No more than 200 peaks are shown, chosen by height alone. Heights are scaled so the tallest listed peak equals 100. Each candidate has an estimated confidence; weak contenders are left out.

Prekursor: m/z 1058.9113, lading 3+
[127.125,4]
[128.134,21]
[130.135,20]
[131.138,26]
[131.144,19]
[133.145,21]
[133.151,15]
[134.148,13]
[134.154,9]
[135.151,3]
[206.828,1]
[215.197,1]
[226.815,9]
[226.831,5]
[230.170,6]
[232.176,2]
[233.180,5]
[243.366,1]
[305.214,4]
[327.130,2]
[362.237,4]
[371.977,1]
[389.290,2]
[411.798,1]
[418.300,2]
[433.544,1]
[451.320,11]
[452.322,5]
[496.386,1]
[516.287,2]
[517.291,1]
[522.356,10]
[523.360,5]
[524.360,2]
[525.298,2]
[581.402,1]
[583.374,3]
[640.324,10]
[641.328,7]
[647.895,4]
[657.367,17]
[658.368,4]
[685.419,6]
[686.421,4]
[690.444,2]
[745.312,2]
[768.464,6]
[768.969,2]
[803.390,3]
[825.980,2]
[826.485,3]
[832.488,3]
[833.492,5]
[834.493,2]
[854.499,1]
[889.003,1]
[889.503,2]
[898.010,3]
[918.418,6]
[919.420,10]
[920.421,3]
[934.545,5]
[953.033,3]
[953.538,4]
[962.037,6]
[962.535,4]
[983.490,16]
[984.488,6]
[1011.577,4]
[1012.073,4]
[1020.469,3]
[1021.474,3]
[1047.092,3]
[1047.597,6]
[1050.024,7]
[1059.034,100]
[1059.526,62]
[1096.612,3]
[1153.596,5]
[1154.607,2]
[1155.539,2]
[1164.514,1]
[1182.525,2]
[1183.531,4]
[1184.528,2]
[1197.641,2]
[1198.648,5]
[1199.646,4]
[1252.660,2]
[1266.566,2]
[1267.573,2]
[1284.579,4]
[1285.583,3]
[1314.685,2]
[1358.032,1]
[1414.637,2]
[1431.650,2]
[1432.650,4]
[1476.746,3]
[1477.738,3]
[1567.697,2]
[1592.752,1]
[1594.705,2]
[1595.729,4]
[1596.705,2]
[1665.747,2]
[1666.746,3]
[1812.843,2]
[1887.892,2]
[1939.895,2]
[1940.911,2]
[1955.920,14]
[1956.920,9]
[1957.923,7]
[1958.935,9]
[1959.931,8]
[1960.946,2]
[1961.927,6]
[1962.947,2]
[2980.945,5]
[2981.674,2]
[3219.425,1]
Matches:
  [+304.2071]-IK[+304.2071]SLDELQDGSQVAVPNDPTNLGR, 99%
Molecular formula: C124[13C]14H230N34[15N]4O46
Monoisotopic mass: 3173.7178 Da
Precursor mass error: -1.8 ppm
Intensity explained: 37%
Bond coverage: 12 of 23
Fragment matches: 657.367 -> y6; 983.490 -> y9; 1153.596 -> y11; 1252.660 -> y12; 418.300 -> b1; 583.374 -> b5++; 647.895 -> b6++; 768.464 -> b8++; 825.980 -> b9++; 854.499 -> b10++; 898.010 -> b11++; 962.037 -> b12++; 1011.577 -> b13++; 1047.092 -> b14++; 1096.612 -> b15++; 889.003 -> b11-H2O++; 953.033 -> b12-H2O++; 327.130 -> int. PND; 305.214 -> whole tag; 127.125 -> tag reporter; 128.134 -> tag reporter; 130.135 -> tag reporter; 131.138 -> tag reporter; 131.144 -> tag reporter; 133.145 -> tag reporter; 133.151 -> tag reporter; 134.148 -> tag reporter; 134.154 -> tag reporter; 135.151 -> tag reporter; 658.368 -> y6 iso1; 768.969 -> b8++ iso1; 826.485 -> b9++ iso1; 889.503 -> b11-H2O++ iso1; 953.538 -> b12-H2O++ iso1; 962.535 -> b12++ iso1; 984.488 -> y9 iso1; 1012.073 -> b13++ iso1; 1047.597 -> b14++ iso1; 1154.607 -> y11 iso1
Likely co-fragmented peptide: [+304.2071]-GYDYDTYTFYAK[+304.2071] (2+), giving 451.320 -> y1; 522.356 -> y2; 525.298 -> b2; 640.324 -> b3; 685.419 -> y3; 803.390 -> b4; 832.488 -> y4; 918.418 -> b5; 1182.525 -> b7; 1197.641 -> y7

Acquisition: The peptides result from digestion with trypsin. Data were collected on Orbitrap Fusion Lumos.